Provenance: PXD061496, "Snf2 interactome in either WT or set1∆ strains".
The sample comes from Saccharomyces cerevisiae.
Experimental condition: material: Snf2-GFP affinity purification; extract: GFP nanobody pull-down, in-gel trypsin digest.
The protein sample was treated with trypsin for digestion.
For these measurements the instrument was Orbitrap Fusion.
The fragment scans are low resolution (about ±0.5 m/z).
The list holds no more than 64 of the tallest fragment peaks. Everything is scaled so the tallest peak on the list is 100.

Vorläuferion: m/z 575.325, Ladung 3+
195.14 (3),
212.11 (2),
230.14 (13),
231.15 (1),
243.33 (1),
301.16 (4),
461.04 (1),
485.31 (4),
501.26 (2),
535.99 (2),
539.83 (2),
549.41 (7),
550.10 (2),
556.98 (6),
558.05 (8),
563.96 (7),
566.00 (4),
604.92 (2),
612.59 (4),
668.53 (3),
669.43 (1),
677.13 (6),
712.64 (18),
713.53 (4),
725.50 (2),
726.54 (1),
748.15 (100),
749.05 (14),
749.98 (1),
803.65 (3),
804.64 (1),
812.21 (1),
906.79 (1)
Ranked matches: {"TQAAELQE[+57.0215]KPLTPLK": "25%", "TQAAELQEK[+57.0215]PLTPLK": "10%"}
Observed mass: 1722.953 Da
Annotation (first sequence): {"b2": 230.14, "b3": 301.16, "y10^2+": 612.59, "y6": 668.53, "y6 13C": 669.43, "y11^2+": 677.13, "y12^2+": 712.64, "b7-NH3": 725.50, "y13^2+": 748.15}